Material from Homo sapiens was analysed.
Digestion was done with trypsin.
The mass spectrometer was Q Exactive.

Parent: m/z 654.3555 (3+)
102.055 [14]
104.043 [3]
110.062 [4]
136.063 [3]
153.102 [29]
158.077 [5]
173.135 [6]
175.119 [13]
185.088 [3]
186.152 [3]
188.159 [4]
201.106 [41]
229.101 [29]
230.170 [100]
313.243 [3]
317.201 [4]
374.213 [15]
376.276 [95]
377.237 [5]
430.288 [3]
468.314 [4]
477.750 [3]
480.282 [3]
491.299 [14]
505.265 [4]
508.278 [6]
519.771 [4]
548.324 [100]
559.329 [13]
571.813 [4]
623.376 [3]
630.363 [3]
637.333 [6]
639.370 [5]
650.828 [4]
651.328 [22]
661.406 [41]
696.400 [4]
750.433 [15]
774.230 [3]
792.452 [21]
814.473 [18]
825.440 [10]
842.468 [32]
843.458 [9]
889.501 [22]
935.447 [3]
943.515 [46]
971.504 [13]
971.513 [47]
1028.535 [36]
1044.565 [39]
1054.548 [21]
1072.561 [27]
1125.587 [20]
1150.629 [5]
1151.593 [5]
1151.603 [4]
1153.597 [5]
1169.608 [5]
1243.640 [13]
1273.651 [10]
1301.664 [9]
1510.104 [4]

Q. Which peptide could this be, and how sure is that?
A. [TMT6plex]-RVGNGEETPMIGDK[TMT6plex]
P(correct): 0.99

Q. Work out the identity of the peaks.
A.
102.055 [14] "immonium E"
104.043 [3] "?"
110.062 [4] "?"
136.063 [3] "?"
153.102 [29] "?"
158.077 [5] "?"
173.135 [6] "?"
175.119 [13] "?"
185.088 [3] "?"
186.152 [3] "?"
188.159 [4] "?"
201.106 [41] "int(PM-CO)"
229.101 [29] "int(PM)"
230.170 [100] "whole tag"
313.243 [3] "?"
317.201 [4] "?"
374.213 [15] "?"
376.276 [95] "y1"
377.237 [5] "?"
430.288 [3] "?"
468.314 [4] "b2-NH3"
477.750 [3] "b7-NH3^2"
480.282 [3] "?"
491.299 [14] "y2"
505.265 [4] "?"
508.278 [6] "?"
519.771 [4] "?"
548.324 [100] "y3"
559.329 [13] "?"
571.813 [4] "?"
623.376 [3] "?"
630.363 [3] "?"
637.333 [6] "?"
639.370 [5] "b4-NH3"
650.828 [4] "b10^2"
651.328 [22] "?"
661.406 [41] "y4"
696.400 [4] "b5-NH3"
750.433 [15] "?"
774.230 [3] "?"
792.452 [21] "y5"
814.473 [18] "a6"
825.440 [10] "b6-NH3"
842.468 [32] "b6"
843.458 [9] "?"
889.501 [22] "y6"
935.447 [3] "?"
943.515 [46] "a7"
971.504 [13] "?"
971.513 [47] "b7"
1028.535 [36] "?"
1044.565 [39] "a8"
1054.548 [21] "b8-H2O"
1072.561 [27] "b8"
1125.587 [20] "?"
1150.629 [5] "?"
1151.593 [5] "?"
1151.603 [4] "b9-H2O"
1153.597 [5] "?"
1169.608 [5] "b9"
1243.640 [13] "?"
1273.651 [10] "?"
1301.664 [9] "?"
1510.104 [4] "?"

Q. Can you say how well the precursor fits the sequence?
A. m/z calculated: 654.3557. Resulting error: -0.3 ppm.

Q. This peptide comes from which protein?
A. Peptidyl-prolyl cis-trans isomerase FKBP5 (FKBP5, Q13451), residues 39 to 52.

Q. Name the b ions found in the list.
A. b6, b7, b8, b9 and b10.

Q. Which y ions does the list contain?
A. y1, y2, y3, y4, y5 and y6.